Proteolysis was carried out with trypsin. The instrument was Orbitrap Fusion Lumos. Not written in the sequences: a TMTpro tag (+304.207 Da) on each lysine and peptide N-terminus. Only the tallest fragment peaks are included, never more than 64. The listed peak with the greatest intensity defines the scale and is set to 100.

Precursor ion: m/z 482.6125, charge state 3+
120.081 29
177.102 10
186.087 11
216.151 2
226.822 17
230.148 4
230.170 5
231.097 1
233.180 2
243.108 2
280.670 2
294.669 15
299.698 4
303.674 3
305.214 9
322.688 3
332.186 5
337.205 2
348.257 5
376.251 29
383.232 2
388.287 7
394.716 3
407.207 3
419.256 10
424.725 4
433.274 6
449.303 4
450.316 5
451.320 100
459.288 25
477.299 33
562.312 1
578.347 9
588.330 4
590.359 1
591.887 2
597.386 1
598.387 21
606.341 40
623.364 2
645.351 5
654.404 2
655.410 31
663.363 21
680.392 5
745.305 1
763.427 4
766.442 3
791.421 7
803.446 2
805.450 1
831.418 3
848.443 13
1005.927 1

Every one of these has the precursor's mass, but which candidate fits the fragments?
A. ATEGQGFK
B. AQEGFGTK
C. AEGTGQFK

It is A, ATEGQGFK. Number of matched b and y ions: 10 for A, 2 for B and 7 for C.

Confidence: 99%
Interpreted peaks: 451.320 y1+ | 606.341 b3+ | 477.299 b2+ | 655.410 y3+ | 120.081 imm. F | 376.251 b1+ | 459.288 b2-H2O+ | 663.363 b4+ | 598.387 y2+ | 848.443 b6+ | 186.087 int GQ | 305.214 tag ion | 578.347 a3+ | 791.421 b5+ | 348.257 a1+ | 645.351 b4-H2O+ | 449.303 a2+ | 588.330 b3-H2O+ | 299.698 y2++ | 763.427 a5+ | 766.442 y4-NH3+ | 831.418 b6-NH3+ | 243.108 int GQG | 231.097 int TE